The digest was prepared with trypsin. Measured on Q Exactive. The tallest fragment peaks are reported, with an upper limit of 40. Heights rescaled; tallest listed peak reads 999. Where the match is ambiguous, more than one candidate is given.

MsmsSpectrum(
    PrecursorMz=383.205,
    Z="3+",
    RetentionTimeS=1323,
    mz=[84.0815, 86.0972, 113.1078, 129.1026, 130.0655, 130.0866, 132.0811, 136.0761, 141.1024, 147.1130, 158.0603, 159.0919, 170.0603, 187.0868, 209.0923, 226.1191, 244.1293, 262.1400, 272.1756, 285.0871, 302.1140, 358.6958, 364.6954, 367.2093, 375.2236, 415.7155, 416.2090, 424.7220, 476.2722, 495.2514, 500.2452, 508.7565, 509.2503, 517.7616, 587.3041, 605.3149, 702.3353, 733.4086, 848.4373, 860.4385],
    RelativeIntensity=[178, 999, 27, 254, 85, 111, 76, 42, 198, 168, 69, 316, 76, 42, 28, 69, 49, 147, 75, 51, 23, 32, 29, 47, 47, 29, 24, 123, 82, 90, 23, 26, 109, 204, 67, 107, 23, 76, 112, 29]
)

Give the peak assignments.
84.08 K-NH3 immonium; 86.10 L/I immonium; 129.10 y1-H2O; 130.09 y1-NH3; 147.11 y1; 159.09 W immonium; 244.13 y2-H2O; 262.14 y2; 272.18 a2; 302.11 internal-WD; 358.70 y6-NH3++; 367.21 y6++; 375.22 y3; 415.72 y7-H2O++; 416.21 y7-NH3++; 424.72 y7++; 476.27 y4; 508.76 y8-H2O++; 509.25 y8-NH3++; 517.76 y8++; 587.30 y5-H2O; 605.31 y5; 733.41 y6; 848.44 y7

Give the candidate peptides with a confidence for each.
LWDKETLDK
Estimated confidence: secure, 99%
Other possibilities: none

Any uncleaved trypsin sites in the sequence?
1 (after K4).

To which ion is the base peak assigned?
The signal at m/z 86.0972 corresponds to L/I immonium, namely the immonium ion of leucine or isoleucine.

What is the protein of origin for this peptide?
Phosphoribosylaminoimidazole-succinocarboxamide synthase (purC, Q7N3H3), residues 200 to 208.

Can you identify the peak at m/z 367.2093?
The peak at m/z 367.2093 is y6++: the last 6 residues (KETLDK), charge 2+.